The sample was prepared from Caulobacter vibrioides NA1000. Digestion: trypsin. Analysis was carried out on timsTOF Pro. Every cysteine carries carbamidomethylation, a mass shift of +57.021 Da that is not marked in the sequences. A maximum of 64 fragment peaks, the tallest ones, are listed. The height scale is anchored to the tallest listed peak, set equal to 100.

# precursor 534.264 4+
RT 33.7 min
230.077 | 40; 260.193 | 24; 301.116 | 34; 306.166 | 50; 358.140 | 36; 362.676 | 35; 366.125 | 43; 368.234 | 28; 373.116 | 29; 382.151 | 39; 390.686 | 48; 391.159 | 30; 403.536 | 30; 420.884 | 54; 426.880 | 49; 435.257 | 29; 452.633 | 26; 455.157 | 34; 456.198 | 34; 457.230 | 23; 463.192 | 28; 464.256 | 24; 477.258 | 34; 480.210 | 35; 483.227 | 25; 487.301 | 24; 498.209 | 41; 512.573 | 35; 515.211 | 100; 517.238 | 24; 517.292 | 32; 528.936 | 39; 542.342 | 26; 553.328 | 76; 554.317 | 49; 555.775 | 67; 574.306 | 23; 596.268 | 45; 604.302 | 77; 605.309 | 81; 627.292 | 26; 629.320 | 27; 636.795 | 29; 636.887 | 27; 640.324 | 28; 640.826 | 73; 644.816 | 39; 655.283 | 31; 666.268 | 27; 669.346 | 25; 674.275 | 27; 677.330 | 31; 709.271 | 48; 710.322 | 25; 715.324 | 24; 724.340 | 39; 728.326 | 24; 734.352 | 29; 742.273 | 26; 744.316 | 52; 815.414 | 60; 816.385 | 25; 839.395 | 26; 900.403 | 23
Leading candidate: NDAVDVEIAPSAHFDHGLAR
Estimated confidence: 0.90
Next best: none found
Mods: none; Formula: C92H140N28O31; Bonds covered: 8 of 19; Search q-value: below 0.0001; Species: Caulobacter vibrioides; Order taken from the database: N1-D2, V4-D5, V6-I8, S11-H13, F14-D15, H16-R20
Peak labels:
- b2, 230.08
- b3, 301.12
- y12+++, 426.88
- internal DVEI, 457.23
- b5, 515.21
- y5, 553.33
- y10++, 555.78
- b6-H2O, 596.27
- y11++, 604.30
- internal PSAHFD, 655.28
- y7, 815.41